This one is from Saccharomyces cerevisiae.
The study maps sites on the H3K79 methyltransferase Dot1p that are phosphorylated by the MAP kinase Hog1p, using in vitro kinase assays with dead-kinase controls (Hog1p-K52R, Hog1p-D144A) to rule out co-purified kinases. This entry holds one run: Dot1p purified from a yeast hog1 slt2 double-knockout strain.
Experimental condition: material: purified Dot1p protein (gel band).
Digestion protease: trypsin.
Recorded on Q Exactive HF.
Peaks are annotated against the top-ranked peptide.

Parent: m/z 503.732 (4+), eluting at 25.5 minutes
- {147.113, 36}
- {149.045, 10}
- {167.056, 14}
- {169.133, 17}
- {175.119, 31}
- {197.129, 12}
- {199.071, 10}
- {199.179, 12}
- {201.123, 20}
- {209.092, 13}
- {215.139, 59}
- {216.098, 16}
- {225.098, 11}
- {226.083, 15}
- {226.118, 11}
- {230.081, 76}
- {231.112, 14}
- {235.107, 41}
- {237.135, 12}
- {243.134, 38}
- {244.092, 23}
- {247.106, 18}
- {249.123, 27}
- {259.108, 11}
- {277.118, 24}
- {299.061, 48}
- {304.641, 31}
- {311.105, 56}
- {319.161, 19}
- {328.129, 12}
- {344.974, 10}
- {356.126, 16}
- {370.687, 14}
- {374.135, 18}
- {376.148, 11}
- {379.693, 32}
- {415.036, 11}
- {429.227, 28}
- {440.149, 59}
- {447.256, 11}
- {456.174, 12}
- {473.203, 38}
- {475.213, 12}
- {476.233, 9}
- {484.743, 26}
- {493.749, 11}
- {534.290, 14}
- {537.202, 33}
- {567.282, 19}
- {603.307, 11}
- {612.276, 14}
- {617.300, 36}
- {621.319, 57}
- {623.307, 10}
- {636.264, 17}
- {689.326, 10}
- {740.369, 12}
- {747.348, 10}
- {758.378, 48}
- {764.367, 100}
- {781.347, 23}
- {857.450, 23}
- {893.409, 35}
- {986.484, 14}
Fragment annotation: [(147.113, "y1"), (247.106, "b2-CH4SO"), (311.105, "b2"), (319.161, "y3"), (356.126, "internal-M(+15.99)EP-H2O"), (370.687, "y7-H2O^2"), (374.135, "internal-M(+15.99)EP"), (376.148, "b3-CH4SO"), (379.693, "y7^2"), (429.227, "y8^2"), (440.149, "b3"), (447.256, "y4"), (473.203, "b4-CH4SO"), (484.743, "y9-H2O^2"), (493.749, "y9^2"), (534.290, "y5"), (537.202, "b4"), (567.282, "y10^2"), (603.307, "y6-H2O"), (621.319, "y6"), (636.264, "b5"), (740.369, "y7-H2O"), (758.378, "y7"), (857.450, "y8"), (986.484, "y9")]
Best hit: YM(+15.99)EPVNEFEVHSSKGDK, 0.99
Modifications: oxidation on M2
Chemical formula: C87H130N22O31S
Calculated monoisotopic mass: 2010.8993 Da
Bond coverage: 13 of 16